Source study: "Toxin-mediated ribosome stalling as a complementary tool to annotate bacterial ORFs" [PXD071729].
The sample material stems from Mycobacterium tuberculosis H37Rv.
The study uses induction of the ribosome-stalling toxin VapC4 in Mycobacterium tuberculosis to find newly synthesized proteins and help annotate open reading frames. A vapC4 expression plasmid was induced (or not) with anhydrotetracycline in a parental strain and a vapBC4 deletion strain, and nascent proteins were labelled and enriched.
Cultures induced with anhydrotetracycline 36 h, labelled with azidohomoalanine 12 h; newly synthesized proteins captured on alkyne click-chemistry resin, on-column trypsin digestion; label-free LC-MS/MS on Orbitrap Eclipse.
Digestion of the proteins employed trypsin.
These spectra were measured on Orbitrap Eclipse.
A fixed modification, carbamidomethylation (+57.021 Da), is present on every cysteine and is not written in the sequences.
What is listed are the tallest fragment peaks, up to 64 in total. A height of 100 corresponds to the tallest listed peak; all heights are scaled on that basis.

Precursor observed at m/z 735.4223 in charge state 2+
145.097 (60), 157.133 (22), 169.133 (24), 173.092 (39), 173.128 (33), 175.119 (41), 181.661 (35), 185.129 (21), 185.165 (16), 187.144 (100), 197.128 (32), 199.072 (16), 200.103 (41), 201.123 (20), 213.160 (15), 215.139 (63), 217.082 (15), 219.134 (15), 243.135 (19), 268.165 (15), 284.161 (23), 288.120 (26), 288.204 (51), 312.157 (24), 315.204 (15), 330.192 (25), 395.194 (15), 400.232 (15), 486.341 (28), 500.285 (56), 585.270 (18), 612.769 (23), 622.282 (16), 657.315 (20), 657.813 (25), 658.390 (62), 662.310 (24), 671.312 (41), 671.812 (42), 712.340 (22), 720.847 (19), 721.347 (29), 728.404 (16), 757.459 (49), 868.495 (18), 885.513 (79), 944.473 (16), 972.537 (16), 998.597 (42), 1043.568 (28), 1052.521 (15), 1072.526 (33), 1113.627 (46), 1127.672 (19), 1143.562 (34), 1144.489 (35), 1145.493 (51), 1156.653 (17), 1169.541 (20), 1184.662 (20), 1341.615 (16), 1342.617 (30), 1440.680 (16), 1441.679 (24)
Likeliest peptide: LATADIQVGDVLVR 0.99
PTMs: none; Elemental formula: C64H112N18O21; Monoisotopic mass: 1468.8249 Da; Precursor error: +3.5 ppm; Share of listed intensity explained: 25%; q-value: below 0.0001; Protein match: Mycocyclosin synthase (cyp121, P9WPP7); Position in protein: 287-300; Organism: Mycobacterium tuberculosis; Order not shown by the fragments: L1-A2, G9-D10, V11-V13
Ions assigned:
* 157.133 = a2
* 175.119 = y1
* 185.129 = b2
* 268.165 = b3-H2O
* 288.120 = internal TAD
* 486.341 = y4
* 658.390 = y6
* 757.459 = y7
* 868.495 = y8-NH3
* 885.513 = y8
* 998.597 = y9
* 1113.627 = y10
* 1184.662 = y11
Probable co-eluting peptide: TLLAGATDLDPDLR, charge 2, m/z 735.89; its peaks: b2 215.139, y2 288.204, y4 500.285, y8 944.473, y10 1072.526, y11 1143.562